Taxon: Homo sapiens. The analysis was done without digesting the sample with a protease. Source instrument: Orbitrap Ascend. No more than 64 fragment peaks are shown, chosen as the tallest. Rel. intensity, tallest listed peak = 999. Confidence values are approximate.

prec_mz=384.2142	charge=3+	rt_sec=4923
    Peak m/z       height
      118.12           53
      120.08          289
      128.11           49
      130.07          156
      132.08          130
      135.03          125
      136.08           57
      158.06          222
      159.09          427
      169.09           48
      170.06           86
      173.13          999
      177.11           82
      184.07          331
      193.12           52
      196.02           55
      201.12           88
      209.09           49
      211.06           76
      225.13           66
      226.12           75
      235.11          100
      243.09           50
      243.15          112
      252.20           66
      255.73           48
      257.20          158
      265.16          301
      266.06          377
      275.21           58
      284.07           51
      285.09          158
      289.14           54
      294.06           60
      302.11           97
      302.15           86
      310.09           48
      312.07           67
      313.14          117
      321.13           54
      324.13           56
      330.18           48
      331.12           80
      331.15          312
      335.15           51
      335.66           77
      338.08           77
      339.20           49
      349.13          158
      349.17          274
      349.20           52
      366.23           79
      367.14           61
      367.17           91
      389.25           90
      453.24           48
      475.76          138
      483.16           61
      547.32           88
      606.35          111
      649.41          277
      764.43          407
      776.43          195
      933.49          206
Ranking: {"TVWDFINKK": "99%"}
Molecular formula: C55H83N13O14
Calculated monoisotopic mass: 1149.6182 Da
Matched intensity: 36%
Backbone bonds with an ion: 5 of 8
Residues the ladder does not order: T1-V2, F5-I6
Annotation:
ion	m/z
imm(F)	120.08
imm(W)	159.09
a2	173.13
b2	201.12
y2-H2O	257.20
y2	275.21
y3	389.25
y7++	475.76
y5	649.41
y6	764.43
y7-NH3	933.49